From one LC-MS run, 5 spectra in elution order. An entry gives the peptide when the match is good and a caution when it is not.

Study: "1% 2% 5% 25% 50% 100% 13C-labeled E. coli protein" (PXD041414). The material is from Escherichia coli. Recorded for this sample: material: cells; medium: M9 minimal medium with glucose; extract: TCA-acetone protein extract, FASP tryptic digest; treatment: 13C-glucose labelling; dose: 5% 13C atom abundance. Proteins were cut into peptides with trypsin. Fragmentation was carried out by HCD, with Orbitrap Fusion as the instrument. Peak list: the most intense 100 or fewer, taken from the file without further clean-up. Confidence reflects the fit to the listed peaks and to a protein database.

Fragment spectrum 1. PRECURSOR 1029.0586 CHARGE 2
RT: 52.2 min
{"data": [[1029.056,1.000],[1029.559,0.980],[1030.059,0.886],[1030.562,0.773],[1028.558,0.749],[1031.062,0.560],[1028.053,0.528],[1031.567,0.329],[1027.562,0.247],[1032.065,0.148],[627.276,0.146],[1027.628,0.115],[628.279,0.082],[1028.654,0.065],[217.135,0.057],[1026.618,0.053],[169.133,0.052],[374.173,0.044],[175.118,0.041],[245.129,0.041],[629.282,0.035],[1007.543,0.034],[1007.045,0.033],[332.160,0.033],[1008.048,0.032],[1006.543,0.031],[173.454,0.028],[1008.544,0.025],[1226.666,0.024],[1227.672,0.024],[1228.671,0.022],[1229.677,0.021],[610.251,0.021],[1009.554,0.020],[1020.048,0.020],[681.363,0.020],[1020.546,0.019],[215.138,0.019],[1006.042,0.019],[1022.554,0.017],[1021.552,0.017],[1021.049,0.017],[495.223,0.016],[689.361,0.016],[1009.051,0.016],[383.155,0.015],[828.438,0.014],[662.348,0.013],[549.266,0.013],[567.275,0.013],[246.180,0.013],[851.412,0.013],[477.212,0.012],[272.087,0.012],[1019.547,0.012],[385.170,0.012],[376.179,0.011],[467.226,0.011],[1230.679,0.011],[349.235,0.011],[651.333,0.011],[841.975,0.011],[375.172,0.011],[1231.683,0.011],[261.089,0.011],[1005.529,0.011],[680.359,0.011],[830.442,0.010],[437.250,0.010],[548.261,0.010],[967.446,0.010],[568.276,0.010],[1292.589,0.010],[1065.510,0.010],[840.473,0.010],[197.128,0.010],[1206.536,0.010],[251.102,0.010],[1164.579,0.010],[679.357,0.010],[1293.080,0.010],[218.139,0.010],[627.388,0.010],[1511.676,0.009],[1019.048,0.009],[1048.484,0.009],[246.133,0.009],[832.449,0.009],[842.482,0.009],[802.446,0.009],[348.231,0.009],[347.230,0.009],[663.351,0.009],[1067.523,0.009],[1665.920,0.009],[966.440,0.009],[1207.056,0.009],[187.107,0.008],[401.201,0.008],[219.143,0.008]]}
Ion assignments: y1 = 175.12; b9-H2O isotope = 1007.54; b9-H2O = 1006.54; b9-H2O 2nd isotope = 1008.54; y13 = 1226.67; y13 isotope = 1227.67; y13 2nd isotope = 1228.67; y13 3rd isotope = 1229.68; b9-H2O 3rd isotope = 1009.55; precursor-NH3^2+ 2nd isotope = 1020.05; precursor-NH3^2+ 3rd isotope = 1020.55; b2 = 215.14; b7 = 828.44; y5 isotope = 549.27; precursor-NH3^2+ isotope = 1019.55; y5 = 548.26; y17^2+ = 840.47; b2-H2O = 197.13; precursor-NH3^2+ = 1019.05
Candidate: TLC[Carbamidomethyl]PSLRPVVIVGGGGQMGR selected as M+3
Chance of being right: 0.75
Could also be: something unlisted (0.25)

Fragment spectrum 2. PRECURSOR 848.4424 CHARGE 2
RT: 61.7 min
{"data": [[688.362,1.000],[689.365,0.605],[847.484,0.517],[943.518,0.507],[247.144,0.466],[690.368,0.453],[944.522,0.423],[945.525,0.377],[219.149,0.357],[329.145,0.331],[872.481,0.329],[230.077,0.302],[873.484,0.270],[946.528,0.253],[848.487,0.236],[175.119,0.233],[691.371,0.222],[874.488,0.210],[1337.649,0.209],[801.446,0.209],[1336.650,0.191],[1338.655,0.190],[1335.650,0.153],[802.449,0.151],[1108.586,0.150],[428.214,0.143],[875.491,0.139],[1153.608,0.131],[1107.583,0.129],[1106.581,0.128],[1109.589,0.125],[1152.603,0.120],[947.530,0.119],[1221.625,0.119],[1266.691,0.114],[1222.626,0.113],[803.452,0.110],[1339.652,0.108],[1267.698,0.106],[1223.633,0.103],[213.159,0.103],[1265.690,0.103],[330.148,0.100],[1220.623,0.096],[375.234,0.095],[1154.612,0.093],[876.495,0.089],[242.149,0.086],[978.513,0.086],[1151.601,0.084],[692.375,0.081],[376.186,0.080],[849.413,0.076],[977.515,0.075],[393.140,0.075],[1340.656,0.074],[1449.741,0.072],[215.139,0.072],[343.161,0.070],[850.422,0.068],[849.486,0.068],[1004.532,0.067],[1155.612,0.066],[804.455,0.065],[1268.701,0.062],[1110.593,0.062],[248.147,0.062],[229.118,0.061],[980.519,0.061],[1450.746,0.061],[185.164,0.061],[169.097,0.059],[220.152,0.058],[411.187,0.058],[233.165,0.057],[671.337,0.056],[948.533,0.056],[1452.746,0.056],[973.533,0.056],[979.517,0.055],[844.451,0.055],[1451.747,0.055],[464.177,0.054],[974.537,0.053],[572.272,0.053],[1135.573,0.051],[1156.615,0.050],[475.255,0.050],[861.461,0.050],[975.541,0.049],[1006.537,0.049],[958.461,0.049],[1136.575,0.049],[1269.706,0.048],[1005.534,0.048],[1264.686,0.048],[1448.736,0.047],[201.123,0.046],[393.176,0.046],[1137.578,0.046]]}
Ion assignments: y6 = 688.36; y6 isotope = 689.37; y9 = 943.52; b2 = 247.14; y6 2nd isotope = 690.37; y9 isotope = 944.52; y9 2nd isotope = 945.53; a2 = 219.15; y8 = 872.48; DN internal = 230.08; y8 isotope = 873.48; y9 3rd isotope = 946.53; y1 = 175.12; y6 3rd isotope = 691.37; y8 2nd isotope = 874.49; y12 2nd isotope = 1337.65; y7 = 801.45; y12 isotope = 1336.65; y12 3rd isotope = 1338.66; y12 = 1335.65; y7 isotope = 802.45; y10 2nd isotope = 1108.59; y8 3rd isotope = 875.49; y10 isotope = 1107.58; y10 = 1106.58; y10 3rd isotope = 1109.59; y11 isotope = 1221.63; y11 2nd isotope = 1222.63; y7 2nd isotope = 803.45; y11 3rd isotope = 1223.63; y11 = 1220.62; y3 = 375.23; FID internal = 376.19; DNY internal = 393.14; y13 isotope = 1449.74; IDN internal = 343.16; y7 3rd isotope = 804.46; b2 isotope = 248.15; ID internal = 229.12; y13 2nd isotope = 1450.75; a2 isotope = 220.15; y6-NH3 = 671.34; y13 3rd isotope = 1451.75; DNYA internal = 464.18; b5-NH3 = 572.27; b4 = 475.26; y13 = 1448.74; SI internal = 201.12
Candidate: VFIDNYAAIPSESIR selected as M+1
Chance of being right: 0.99
Mods: none; Bond coverage: 10 of 14

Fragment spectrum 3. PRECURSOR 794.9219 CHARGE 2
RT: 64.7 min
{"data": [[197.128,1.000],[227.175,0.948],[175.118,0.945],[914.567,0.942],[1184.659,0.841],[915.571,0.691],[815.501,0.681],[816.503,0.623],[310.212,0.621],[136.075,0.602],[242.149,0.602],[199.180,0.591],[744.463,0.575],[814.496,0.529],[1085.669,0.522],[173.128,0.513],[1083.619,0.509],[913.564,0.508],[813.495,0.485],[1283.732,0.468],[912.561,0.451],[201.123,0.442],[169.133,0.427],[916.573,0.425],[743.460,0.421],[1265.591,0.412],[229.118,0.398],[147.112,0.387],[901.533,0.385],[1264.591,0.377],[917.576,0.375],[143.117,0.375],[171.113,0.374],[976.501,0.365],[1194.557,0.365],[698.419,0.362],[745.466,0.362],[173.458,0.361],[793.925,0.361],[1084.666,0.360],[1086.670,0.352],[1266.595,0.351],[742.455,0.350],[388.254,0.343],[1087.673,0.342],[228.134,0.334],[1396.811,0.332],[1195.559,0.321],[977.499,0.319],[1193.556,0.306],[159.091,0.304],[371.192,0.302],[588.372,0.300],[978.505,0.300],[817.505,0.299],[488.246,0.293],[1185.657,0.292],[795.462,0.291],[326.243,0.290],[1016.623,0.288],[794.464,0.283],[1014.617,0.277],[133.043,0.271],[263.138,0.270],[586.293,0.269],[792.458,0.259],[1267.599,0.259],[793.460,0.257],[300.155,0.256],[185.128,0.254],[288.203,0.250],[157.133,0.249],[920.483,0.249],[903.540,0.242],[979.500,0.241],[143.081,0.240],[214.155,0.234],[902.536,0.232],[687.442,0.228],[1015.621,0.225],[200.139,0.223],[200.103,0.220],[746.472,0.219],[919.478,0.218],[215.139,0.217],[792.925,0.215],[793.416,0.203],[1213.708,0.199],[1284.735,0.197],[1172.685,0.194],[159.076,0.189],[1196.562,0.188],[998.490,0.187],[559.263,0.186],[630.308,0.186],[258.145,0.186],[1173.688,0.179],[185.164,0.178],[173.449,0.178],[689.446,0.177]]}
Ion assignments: y1 = 147.11; y8 = 901.53; y3 = 388.25; y5 = 588.37; y9 = 1014.62; immonium C(cam) = 133.04; y8 2nd isotope = 903.54; b2 = 143.08; y8 isotope = 902.54; y6 = 687.44; y9 isotope = 1015.62; b3 = 200.10; y11 = 1172.69; y2-NH3 = 258.15; y11 isotope = 1173.69
Candidate: AAGGC[Carbamidomethyl]SAIDVVSILQK
Chance of being right: 0.90
Mods: carbamidomethylation on C5; Bond coverage: 9 of 15; Peptide ends: one end was not made by the enzyme

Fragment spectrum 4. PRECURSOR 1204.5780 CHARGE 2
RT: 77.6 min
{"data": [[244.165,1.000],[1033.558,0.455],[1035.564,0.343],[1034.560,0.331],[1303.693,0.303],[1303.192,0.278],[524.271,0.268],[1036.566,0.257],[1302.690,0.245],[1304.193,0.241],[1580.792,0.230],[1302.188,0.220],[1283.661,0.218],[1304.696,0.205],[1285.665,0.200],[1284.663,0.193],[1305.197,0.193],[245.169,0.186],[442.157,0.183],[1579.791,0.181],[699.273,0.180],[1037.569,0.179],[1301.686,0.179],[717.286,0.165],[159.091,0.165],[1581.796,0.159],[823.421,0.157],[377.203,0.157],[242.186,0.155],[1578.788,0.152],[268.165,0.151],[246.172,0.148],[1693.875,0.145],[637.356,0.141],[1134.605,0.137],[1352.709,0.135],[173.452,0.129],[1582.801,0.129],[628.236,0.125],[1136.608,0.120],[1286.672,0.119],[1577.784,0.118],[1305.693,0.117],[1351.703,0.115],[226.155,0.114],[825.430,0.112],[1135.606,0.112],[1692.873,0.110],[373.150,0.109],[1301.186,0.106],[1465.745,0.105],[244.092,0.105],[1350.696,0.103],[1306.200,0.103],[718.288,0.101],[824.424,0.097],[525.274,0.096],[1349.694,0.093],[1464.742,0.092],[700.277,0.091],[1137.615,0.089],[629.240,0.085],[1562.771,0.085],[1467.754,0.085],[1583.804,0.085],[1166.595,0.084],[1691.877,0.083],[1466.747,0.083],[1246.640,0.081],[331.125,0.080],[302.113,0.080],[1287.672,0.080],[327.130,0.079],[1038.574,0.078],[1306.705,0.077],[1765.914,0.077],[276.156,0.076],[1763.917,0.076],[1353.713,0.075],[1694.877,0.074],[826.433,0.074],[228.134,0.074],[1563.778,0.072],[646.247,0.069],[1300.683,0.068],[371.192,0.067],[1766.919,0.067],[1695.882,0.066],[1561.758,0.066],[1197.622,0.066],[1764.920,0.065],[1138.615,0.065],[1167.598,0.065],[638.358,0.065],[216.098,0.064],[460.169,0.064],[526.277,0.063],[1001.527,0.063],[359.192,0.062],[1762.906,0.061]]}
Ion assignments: y9 = 1033.56; y9 2nd isotope = 1035.56; y9 isotope = 1034.56; y4 = 524.27; y9 3rd isotope = 1036.57; y14 3rd isotope = 1580.79; b5-H2O = 442.16; y14 2nd isotope = 1579.79; b7-H2O = 699.27; b7 = 717.29; immonium W = 159.09; y7 = 823.42; y3 = 377.20; y14 isotope = 1578.79; PLG internal = 268.17; y5 = 637.36; y10 = 1134.61; y12 3rd isotope = 1352.71; b6-H2O = 628.24; y10 2nd isotope = 1136.61; y14 = 1577.78; y12 2nd isotope = 1351.70; y10 isotope = 1135.61; ADW internal = 373.15; GAD internal = 244.09; y12 isotope = 1350.70; b7 isotope = 718.29; y7 isotope = 824.42; y4 isotope = 525.27; y12 = 1349.69; b7-H2O isotope = 700.28; y10 3rd isotope = 1137.62; b6-H2O isotope = 629.24; SGAD internal = 331.13; b4-H2O = 327.13; y2 = 276.16; b6 = 646.25; y5 isotope = 638.36; SGA internal = 216.10; b5 = 460.17; y4 2nd isotope = 526.28; y3-H2O = 359.19
Candidate: ESGADWAINNSQTPLGEIFTEK selected as M+1
Chance of being right: 0.99
Mods: none; Bond coverage: 12 of 21

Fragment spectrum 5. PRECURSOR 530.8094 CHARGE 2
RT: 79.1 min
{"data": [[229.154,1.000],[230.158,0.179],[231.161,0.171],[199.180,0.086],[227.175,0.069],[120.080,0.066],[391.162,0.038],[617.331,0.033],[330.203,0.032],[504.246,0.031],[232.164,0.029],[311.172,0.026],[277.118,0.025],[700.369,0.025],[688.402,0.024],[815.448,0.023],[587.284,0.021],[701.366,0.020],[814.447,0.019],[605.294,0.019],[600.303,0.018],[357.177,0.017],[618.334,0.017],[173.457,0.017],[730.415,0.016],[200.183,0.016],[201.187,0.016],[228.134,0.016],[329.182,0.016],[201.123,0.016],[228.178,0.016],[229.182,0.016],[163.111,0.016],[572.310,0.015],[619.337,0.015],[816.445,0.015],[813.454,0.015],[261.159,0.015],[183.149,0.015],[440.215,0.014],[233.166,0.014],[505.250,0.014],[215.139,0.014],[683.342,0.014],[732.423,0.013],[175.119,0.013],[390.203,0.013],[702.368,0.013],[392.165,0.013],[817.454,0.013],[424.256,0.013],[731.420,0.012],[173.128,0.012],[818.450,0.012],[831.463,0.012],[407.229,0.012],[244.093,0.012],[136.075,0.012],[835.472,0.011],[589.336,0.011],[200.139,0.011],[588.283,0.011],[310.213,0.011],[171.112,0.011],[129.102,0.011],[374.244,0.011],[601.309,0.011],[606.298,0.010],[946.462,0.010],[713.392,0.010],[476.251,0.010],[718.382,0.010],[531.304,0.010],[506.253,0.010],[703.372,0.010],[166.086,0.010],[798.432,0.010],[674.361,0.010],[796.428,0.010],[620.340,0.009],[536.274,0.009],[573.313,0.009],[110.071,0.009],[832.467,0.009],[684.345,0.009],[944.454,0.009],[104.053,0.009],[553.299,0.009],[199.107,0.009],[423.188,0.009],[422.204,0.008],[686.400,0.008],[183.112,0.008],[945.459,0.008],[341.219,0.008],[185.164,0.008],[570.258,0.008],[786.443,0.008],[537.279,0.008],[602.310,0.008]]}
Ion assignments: y6-H2O = 700.37; y7-NH3 isotope = 815.45; y6-H2O isotope = 701.37; y7-NH3 = 814.45; y5-H2O = 572.31; y7-NH3 2nd isotope = 816.45; b7 = 813.45; y1 = 175.12; y6-H2O 2nd isotope = 702.37; y7-NH3 3rd isotope = 817.45; y7 = 831.46; b7^2+ = 407.23; y3 = 374.24; y6 = 718.38; y6-H2O 3rd isotope = 703.37; b7-NH3 = 796.43; y5-H2O isotope = 573.31; y7 isotope = 832.47
Candidate: RAIQSEKAR selected as M+2
Chance of being right: 0.75
Could also be: something unlisted (0.25)